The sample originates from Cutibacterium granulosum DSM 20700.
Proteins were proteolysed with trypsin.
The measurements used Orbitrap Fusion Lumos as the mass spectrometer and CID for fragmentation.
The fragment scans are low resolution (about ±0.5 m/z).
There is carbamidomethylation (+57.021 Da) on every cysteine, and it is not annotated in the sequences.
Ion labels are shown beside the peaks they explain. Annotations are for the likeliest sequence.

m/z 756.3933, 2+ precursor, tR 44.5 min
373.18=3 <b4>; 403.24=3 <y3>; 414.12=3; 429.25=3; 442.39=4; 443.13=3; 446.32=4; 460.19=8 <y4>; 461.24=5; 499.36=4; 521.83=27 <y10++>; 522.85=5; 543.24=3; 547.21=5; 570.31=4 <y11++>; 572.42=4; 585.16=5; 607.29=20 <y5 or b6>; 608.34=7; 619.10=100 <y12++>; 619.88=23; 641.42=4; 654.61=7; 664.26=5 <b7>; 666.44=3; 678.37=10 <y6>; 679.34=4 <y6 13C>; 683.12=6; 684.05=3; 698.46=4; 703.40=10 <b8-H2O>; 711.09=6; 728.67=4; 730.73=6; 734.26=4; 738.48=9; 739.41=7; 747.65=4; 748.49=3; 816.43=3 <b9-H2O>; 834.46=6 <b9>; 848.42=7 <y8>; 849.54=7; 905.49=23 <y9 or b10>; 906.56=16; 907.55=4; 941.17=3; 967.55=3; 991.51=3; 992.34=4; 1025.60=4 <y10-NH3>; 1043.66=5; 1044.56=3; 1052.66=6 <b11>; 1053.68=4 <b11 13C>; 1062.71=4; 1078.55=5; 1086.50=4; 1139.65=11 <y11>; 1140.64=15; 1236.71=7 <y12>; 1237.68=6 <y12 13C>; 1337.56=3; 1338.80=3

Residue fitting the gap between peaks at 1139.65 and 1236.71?
The residue mass of proline (P) is 97.05, which matches the gap of 97.06.

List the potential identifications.
FGAPPHGGIAFGLDR (prob. 99%)

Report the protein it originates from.
Aspartate--tRNA(Asp/Asn) ligase (aspS, U1FEL5), residues 526 to 540.

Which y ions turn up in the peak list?
y3, y4, y6, y8, y10, y11 and y12.

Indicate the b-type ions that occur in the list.
b4, b7, b9 and b11.

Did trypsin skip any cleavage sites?
It has none.